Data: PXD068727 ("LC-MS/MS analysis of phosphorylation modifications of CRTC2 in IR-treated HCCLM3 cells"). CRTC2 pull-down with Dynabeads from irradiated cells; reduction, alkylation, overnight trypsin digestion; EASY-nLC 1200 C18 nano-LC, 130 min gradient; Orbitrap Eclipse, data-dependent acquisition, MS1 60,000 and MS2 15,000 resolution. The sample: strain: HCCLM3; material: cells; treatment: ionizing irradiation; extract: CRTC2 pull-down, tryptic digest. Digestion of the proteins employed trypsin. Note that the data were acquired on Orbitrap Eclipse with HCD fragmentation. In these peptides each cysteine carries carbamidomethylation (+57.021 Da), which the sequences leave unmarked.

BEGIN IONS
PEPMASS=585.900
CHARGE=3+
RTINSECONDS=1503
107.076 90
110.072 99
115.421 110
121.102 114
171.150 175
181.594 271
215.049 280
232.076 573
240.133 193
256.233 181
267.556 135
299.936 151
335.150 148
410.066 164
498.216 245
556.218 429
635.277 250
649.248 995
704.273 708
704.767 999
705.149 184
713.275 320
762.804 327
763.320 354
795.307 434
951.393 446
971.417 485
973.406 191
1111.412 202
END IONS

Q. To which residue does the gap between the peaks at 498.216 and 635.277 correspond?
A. The interval measures 137.061 and matches histidine (H), residue mass 137.059.

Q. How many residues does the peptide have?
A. Number of residues: 14.

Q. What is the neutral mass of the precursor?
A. 1754.678 Da, calculated as (m/z − 1.00728) × 3.

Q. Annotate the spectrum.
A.
y11-NH3(2+): 704.767
y10(2+): 649.248
y11-H2O(2+): 704.273
b2: 232.076
y7: 951.393
y5: 795.307
y8(2+): 556.218
y12(2+): 762.804
y11(2+): 713.275
y4: 635.277
y3: 498.216
y8: 1111.412
y2: 335.150
imm(H): 110.072

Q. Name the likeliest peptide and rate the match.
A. ACVQGECGVCHYCR [0.99]